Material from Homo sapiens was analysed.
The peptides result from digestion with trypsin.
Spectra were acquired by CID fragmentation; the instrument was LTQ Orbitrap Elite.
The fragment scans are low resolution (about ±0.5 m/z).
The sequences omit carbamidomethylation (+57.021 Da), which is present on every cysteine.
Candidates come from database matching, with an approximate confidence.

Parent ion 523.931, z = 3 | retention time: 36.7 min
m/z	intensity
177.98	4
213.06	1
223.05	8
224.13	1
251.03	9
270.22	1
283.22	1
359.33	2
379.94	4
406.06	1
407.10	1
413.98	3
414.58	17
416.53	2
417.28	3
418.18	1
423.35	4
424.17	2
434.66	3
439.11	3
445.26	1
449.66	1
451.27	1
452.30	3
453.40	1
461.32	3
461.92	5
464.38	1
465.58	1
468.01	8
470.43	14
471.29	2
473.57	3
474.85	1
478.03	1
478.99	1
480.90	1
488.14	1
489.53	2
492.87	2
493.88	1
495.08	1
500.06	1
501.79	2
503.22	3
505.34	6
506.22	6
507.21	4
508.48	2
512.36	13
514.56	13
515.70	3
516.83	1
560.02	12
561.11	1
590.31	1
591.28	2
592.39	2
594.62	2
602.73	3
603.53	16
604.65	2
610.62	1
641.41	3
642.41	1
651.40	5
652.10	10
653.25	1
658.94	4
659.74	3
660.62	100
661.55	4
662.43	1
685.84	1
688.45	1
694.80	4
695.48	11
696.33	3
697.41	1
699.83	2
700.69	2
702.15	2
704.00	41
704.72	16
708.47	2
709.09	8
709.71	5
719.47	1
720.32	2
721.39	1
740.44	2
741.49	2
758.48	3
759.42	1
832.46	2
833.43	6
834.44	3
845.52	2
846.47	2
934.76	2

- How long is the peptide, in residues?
  14 residues in total.

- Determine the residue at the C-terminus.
  Lysine (K).

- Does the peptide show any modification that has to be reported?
  Yes. Modification list: a heavy SILAC label on K14.

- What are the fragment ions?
  223.05 a2 | 251.03 b2 | 452.30 b4 | 453.40 b4 isotope | 468.01 y8^2 | 560.02 y10^2 | 603.53 y11^2 | 641.41 y5 | 642.41 y5 isotope | 660.62 y12^2 | 704.00 y13^2 | 709.09 b13^2

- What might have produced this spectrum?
  YSNSALGHVNCTIK(+6)
Estimated confidence: 0.99

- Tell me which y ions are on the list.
  y5, y8, y10, y11, y12 and y13.

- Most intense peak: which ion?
  The signal at m/z 660.62 corresponds to y12^2, namely the last 12 residues (NSALGHVNCTIK), charge 2+.

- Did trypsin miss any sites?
  No.